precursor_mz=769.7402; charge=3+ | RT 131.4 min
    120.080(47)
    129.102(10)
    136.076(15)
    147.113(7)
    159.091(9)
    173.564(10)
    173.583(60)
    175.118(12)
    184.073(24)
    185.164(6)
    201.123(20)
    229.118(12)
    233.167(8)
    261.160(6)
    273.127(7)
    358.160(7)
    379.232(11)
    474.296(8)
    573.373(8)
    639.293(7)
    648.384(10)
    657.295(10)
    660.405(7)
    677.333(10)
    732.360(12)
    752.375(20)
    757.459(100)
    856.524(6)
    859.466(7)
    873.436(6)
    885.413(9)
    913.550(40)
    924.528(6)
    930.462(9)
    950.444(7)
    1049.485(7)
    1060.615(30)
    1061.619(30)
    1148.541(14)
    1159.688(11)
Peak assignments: 175.118 -> y(1) +R, 573.373 -> y(5), 660.405 -> y(6) +S, 757.459 -> y(7) +P, 379.232 -> y(7)^2, 856.524 -> y(8) +V, 913.550 -> y(9) +G, 1060.615 -> y(10) +F, 1159.688 -> y(11) +V, 229.118 -> b(2) +DL, 732.360 -> b(6), 1148.541 -> b(10), 201.123 -> a(2), 233.167 -> LF-CO internal, 261.160 -> LF internal, 120.080 -> F immonium, 1061.619 -> y(10) iso1
Candidates:
* DLFQDLMADVVFGVPSVIVSR	99%
Mods: none
Molecular formula: C105H167N25O31S
Calculated monoisotopic mass: 2306.1981 Da
Intensity explained: 58%
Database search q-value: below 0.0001
Source protein: Carboxylesterase 1D (Ces1d, Q8VCT4)
Order not fixed by the main ion series: D1-L2, F3-L6, M7-V10, V17-S20

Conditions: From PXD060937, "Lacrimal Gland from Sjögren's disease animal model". This sample is of Mus musculus origin. The study compares the lacrimal gland proteome of a mouse model of Sjögren's disease and aqueous-deficient dry eye with wild-type control mice. Lacrimal glands from 38-week-old male NOD-derived NOR/LtJ mice and age- and sex-matched BALB/c controls were analysed by label-free quantitative proteomics. Sample conditions: material: lacrimal gland; strain: BALB/c; health: healthy control; time: 38 weeks of age; extract: urea lysate, S-Trap tryptic digest. Digestion of the proteins employed trypsin. Data were collected with HCD fragmentation on Orbitrap Fusion ETD.